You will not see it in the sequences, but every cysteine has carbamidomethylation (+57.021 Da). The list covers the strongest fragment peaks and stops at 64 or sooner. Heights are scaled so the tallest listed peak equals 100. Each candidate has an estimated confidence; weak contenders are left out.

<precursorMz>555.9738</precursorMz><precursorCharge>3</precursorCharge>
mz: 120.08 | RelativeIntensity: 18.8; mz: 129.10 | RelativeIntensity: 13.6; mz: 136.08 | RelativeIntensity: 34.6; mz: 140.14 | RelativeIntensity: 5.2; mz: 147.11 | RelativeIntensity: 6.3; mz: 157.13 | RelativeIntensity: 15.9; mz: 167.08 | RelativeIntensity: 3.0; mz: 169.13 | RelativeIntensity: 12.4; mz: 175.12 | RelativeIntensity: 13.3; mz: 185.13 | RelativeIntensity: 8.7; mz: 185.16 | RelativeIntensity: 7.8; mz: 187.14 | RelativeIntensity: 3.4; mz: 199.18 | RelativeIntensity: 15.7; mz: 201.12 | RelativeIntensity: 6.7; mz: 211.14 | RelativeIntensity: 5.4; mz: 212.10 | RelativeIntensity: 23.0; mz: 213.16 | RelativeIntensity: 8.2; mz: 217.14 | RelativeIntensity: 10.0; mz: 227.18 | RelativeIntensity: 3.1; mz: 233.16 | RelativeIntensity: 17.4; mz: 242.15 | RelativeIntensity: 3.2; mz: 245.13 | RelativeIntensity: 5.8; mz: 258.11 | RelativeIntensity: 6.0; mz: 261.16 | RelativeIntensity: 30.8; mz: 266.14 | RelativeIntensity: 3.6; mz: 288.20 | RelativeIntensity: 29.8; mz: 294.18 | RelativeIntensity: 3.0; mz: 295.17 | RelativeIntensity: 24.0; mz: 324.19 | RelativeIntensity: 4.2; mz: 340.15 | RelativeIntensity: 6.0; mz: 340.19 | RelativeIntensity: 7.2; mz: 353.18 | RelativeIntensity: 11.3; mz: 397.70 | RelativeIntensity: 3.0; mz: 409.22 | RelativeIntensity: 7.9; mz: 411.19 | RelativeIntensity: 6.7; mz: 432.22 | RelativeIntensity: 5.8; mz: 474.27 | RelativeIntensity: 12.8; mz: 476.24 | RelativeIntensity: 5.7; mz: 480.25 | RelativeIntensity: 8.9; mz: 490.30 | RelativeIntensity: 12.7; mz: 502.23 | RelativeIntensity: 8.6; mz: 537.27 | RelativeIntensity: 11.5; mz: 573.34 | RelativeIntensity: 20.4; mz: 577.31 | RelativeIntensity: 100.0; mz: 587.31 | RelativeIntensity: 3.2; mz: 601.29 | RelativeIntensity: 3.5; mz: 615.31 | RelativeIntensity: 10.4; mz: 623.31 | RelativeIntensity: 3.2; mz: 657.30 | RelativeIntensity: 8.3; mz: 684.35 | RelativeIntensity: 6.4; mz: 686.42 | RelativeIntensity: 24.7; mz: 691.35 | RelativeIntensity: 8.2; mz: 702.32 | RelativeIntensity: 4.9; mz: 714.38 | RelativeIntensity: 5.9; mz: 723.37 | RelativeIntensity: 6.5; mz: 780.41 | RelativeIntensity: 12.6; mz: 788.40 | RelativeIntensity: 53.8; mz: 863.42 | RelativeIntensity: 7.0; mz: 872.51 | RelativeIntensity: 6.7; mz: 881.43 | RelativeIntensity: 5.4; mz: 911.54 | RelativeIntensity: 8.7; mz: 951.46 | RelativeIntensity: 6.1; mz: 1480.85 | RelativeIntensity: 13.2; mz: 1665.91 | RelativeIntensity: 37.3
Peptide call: PLEPGTQASVLVADIR, fairly confident
Mods: none; Elemental formula: C73H124N20O24; Calculated mass: 1664.9097 Da; Error: -6.1 ppm; Termini: one end was not made by the enzyme
Peak identities:
175.12,y(1) +R
288.20,y(2) +I
474.27,y(4) +AD
573.34,y(5) +V
686.42,y(6) +L
872.51,y(8) +SV
211.14,b(2) +PL
340.19,b(3) +E
723.37,b(7)
881.43,b(9) +AS
863.42,b(9)-H2O
1665.91,parent

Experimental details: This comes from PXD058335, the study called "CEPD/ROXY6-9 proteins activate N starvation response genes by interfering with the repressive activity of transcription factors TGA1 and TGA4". The sample is from Arabidopsis thaliana. The sample was digested using trypsin. Instrument: Q Exactive HF. Charge deconvolution was applied to those fragments whose charge was readable.